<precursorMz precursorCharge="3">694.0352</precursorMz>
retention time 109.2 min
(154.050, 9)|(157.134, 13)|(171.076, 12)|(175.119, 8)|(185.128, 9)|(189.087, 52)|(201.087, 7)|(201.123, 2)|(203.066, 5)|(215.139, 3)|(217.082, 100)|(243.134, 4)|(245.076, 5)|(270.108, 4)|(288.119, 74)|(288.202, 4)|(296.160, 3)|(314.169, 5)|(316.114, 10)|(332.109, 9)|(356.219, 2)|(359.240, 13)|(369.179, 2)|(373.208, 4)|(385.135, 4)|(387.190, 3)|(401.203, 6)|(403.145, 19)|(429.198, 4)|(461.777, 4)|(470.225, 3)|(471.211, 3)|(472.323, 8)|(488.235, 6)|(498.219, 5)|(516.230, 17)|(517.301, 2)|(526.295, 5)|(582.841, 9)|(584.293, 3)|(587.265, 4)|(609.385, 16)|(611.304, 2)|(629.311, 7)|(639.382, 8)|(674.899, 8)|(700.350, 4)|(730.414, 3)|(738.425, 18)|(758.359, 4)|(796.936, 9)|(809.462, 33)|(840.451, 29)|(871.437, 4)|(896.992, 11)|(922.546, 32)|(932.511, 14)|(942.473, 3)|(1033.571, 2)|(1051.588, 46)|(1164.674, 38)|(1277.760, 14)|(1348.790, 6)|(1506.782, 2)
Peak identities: y1 +R (175.119), y2 +L (288.202), y3 +A (359.240), y4 +I (472.323), y5 +H (609.385), y6 +E (738.425), y7 +A (809.462), y8 +L (922.546), y8++ (461.777), y9 +E (1051.588), y9++ (526.295), y10 +L (1164.674), y10++ (582.841), y11 +L (1277.760), y11++ (639.382), y12 +A (1348.790), y12++ (674.899), y14++ +DE (796.936), y15++ +S (840.451), y16++ +L (896.992), y17++ +A (932.511), b2 +SE (217.082), b3 +A (288.119), b4 +L (401.203), b5 +S (488.235), y9-H2O (1033.571), y13-H2O++ (730.414), b3-H2O (270.108), b5-H2O (470.225), a2 (189.087), a4 (373.208), internal AL-CO (157.134), internal AL (185.128), internal EA (201.087), internal LS (201.123), internal SD (203.066), internal LE-CO (215.139), internal LE (243.134), internal DE (245.076), internal EAL-H2O (296.160), internal EAL (314.169), internal DEA (316.114), internal SDE (332.109), internal LLE (356.219), internal ALSD (387.190), internal SDEA (403.145), internal DEAL (429.198)
Suggested sequence: SEALSDEALLELAEHIALR
Match probability: 99%
Alternatives: none found
Molecular formula: C90H150N24O32
Calculated monoisotopic mass: 2079.0848 Da
Precursor error: -0.5 ppm
Bonds covered: 16 of 18
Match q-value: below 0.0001
Organism: Paracoccus denitrificans
Stretches of unproven order: S1-E2, D6-E7

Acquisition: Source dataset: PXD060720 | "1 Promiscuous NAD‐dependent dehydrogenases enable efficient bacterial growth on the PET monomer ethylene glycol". The sample derives from Paracoccus denitrificans SD1. Recorded for this sample: material: cells. Enzyme: trypsin. Acquisition: HCD on Orbitrap Exploris 480.